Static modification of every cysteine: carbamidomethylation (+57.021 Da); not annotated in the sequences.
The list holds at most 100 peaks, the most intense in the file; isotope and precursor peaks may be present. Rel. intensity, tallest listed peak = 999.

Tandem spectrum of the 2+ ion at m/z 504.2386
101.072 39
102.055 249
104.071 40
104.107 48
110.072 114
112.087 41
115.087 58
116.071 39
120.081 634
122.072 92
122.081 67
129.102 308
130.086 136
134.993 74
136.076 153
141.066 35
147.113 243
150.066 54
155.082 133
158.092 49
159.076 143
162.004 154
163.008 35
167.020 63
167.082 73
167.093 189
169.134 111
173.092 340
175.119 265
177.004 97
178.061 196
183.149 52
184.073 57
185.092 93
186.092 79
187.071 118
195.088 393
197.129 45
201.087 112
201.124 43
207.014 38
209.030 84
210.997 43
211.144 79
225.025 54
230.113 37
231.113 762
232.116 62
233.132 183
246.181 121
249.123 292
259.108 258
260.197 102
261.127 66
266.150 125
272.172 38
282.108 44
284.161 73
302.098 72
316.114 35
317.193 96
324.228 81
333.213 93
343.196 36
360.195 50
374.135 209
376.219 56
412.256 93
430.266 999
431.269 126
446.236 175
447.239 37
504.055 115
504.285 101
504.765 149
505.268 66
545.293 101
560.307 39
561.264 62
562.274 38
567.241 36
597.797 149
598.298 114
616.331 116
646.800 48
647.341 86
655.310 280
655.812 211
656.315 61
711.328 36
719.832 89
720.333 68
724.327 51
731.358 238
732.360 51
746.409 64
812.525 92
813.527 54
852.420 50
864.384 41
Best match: EFDADPSVK
ID confidence: almost certain, 99%
Other candidates: none in contention
Modifications: none
Formula: C44H66N10O17
Monoisotopic mass: 1006.4607 Da
Precursor mass error: +1.9 ppm
Share of listed intensity explained: 36%
Backbone bonds with an ion: 7 of 8
Observed mass: 1006.463 Da
Assigned peaks: a(1) at 102.055, imm. F at 120.081, y(1)-18 at 129.102, y(1)-17 at 130.086, y(1) at 147.113, y(2) at 246.181, a(2) at 249.123, b(2)-18 at 259.108, internal PSV-18 at 266.150, internal PSV at 284.161, internal DAD at 302.098, y(3) at 333.213, b(3)-18 at 374.135, y(4)-18 at 412.256, y(4) at 430.266, y(4) 13C at 431.269, y(5) at 545.293, y(6) at 616.331, y(7) at 731.358, y(7) 13C at 732.360

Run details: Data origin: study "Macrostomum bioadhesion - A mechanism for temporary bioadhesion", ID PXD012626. Sample origin: Macrostomum lignano. Footprint, tail tissue or PNA pull-down proteins reduced (DTT), alkylated (iodoacetamide), digested with trypsin, chymotrypsin, V8, LysC or LysN, ZipTip C18 cleanup; nano-HPLC C18 column coupled to Q Exactive. Conditions of this sample: strain: DV1. Digested with trypsin. The instrument was Q Exactive, and the fragmentation method was HCD.